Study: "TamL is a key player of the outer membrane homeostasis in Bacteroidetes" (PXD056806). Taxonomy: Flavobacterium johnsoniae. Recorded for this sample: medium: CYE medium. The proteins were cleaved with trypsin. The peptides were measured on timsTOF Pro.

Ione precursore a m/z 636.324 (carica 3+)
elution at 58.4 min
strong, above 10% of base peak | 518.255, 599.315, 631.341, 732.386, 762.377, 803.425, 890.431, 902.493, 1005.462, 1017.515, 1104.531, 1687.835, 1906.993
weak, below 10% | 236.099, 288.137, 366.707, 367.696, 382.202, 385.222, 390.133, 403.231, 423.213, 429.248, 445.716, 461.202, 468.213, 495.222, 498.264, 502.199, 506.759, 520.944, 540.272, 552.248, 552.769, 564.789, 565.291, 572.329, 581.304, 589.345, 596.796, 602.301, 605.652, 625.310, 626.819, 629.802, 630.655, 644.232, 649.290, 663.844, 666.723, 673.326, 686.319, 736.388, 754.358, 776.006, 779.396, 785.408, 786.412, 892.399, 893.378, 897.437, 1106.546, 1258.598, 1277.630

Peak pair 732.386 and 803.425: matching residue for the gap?
The interval measures 71.039 and matches alanine (A), residue mass 71.037.

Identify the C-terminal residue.
Arginine, written R.

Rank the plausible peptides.
LDRDVYQDVATIDVER
Match confidence: 99%

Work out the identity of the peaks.
403.23 [y_3] | 518.26 [y_4] | 631.34 [y_5] | 732.39 [y_6] | 803.43 [y_7] | 902.49 [y_8] | 1017.52 [y_9] | 897.44 [y_15++] | 385.22 [b_3] | 599.32 [b_5] | 762.38 [b_6] | 890.43 [b_7] | 1005.46 [b_8] | 1104.53 [b_9] | 552.77 [b_9++] | 785.41 [y_7-H2O] | 581.30 [b_5-H2O] | 1258.60 [b_11-H2O] | 629.80 [b_11-H2O++]

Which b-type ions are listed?
b3, b5, b6, b7, b8 and b9.